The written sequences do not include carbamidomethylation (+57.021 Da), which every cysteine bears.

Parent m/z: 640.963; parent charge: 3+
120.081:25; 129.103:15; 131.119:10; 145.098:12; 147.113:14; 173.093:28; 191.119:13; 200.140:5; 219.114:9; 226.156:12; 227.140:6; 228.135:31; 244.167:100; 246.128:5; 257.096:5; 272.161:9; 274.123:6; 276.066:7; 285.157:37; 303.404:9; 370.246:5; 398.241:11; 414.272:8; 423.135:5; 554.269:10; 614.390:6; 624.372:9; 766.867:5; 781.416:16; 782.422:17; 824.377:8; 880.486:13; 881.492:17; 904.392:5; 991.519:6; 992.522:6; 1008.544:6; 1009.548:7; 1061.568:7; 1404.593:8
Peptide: ICDFAGCENRPDLEPK
How sure: 0.90
Mods: only the fixed ones
Formula: C80H125N23O28S2
Matched intensity: 38%
Bond coverage: 5 of 15
Source protein: HL04814p (slf, Q8SZK9)
Protein's organism: Drosophila melanogaster
Order not fixed by the main ion series: F4-E14
Interpreted peaks: 120.081 -> F immonium, 129.103 -> y1-H2O, 147.113 -> y1, 226.156 -> y2-H2O, 227.140 -> y2-NH3, 244.167 -> y2, 246.128 -> a2, 274.123 -> b2, 423.135 -> int CDF, 766.867 -> y13 2+, 824.377 -> y14 2+, 904.392 -> y15 2+

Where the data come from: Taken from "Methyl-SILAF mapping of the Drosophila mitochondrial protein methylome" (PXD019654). The sample comes from Drosophila melanogaster. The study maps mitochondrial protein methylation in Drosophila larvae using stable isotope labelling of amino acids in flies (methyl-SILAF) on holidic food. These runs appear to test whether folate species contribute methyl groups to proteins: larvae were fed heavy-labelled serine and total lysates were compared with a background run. Protease used: trypsin. The experiment used HCD for fragmentation.